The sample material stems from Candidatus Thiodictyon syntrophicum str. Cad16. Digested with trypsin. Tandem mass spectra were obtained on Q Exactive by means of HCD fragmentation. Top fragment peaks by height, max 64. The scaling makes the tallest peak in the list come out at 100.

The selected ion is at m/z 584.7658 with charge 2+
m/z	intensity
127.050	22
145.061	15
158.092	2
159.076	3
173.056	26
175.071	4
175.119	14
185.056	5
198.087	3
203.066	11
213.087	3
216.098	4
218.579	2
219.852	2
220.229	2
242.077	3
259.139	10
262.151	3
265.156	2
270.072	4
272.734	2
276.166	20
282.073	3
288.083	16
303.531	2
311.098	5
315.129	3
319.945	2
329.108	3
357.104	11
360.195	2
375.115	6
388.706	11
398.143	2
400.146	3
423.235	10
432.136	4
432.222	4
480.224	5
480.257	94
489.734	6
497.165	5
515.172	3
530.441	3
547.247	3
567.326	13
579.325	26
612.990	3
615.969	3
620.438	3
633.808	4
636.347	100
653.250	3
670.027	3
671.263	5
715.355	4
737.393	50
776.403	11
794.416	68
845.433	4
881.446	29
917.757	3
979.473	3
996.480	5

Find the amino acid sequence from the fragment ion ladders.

Since the precursor at m/z 584.7658 has charge 2+, its neutral mass is 1167.517 Da.

y series, C-terminal end first, starting from the mass of water plus a proton (19.018):
y1 175.119: +156.101 = R
y2 276.166: +101.047 = T
y3 423.235: +147.069 = F
y4 480.257: +57.022 = G
y5 579.325: +99.068 = V
y6 636.347: +57.022 = G
y7 737.393: +101.046 = T
y8 794.416: +57.023 = G
y9 881.446: +87.030 = S
y10 996.480: +115.034 = D
MH+ - last y ion: 172.04 = possibly D + G (order not shown)

Beginning at a proton (1.007), read the b ions from the N-terminus:
b2 173.056: +172.049 = possibly D + G (order not shown)
b3 288.083: +115.027 = D
b4 375.115: +87.032 = S
b5 432.136: +57.021 = G

These singly charged ions give only part of the sequence: (172.049 Da)DSGTGVGFTR.

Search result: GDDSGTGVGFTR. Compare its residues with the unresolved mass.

172.049: GD, 172.048 by calculation
The peptide's calculated mass is 1167.516 Da.

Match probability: 99%
Ion assignments: a2 (145.061), y1-NH3 (158.092), int. GT (159.076), b2 (173.056), int. DS-CO (175.071), y1 (175.119), int. DS-H2O (185.056), int. GTG-H2O (198.087), int. DS (203.066), int. GTG (216.098), y2-NH3 (259.139), b3-H2O (270.072), y2 (276.166), b3 (288.083), b4-H2O (357.104), y7-H2O^2 (360.195), b4 (375.115), y8-H2O^2 (388.706), y3 (423.235), b5 (432.136), y9-H2O^2 (432.222), y4 (480.257), y10-H2O^2 (489.734), b6-H2O (515.172), y11-H2O^2 (547.247), y5 (579.325), y6 (636.347), b8-H2O (671.263), y7 (737.393), y8-H2O (776.403), y8 (794.416), y9 (881.446), y10 (996.480)